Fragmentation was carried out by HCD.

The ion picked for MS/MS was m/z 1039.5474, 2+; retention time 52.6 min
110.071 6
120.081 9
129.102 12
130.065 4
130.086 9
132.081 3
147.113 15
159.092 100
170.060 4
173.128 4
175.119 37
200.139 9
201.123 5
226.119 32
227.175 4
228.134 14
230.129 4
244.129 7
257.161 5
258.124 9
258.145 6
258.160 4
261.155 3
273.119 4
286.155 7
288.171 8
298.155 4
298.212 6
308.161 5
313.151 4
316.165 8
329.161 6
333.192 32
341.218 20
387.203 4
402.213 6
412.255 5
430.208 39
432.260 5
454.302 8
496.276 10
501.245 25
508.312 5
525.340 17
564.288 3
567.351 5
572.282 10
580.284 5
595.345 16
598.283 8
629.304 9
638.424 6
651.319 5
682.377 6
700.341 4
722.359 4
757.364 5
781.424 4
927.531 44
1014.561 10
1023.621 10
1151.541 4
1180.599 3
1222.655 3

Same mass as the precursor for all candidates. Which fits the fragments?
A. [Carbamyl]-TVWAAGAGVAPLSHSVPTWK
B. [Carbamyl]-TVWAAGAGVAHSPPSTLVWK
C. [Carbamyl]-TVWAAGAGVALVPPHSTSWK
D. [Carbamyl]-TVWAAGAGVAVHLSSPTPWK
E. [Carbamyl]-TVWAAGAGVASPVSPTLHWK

Chosen: B ([Carbamyl]-TVWAAGAGVAHSPPSTLVWK). Matching the b and y ions to the spectrum gives 10 for A, 13 for B, 10 for C, 10 for D and 11 for E.

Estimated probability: 0.99
Peak assignments: imm(H) at 110.071 | y1-H2O at 129.102 | y1-NH3 at 130.086 | y1 at 147.113 | imm(W) at 159.092 | b2-H2O at 226.119 | internal AGV at 228.134 | internal WA-CO at 230.129 | b2 at 244.129 | internal WA at 258.124 | internal VW-CO at 258.160 | internal VW at 286.155 | y2-NH3 at 316.165 | internal WAA at 329.161 | y2 at 333.192 | a3 at 402.213 | b3 at 430.208 | y3 at 432.260 | internal PPSTL at 496.276 | b4 at 501.245 | b5 at 572.282 | internal PPSTLV at 595.345 | b6 at 629.304 | b7 at 700.341 | b8 at 757.364 | y8 at 927.531 | y9 at 1014.561 | y11 at 1222.655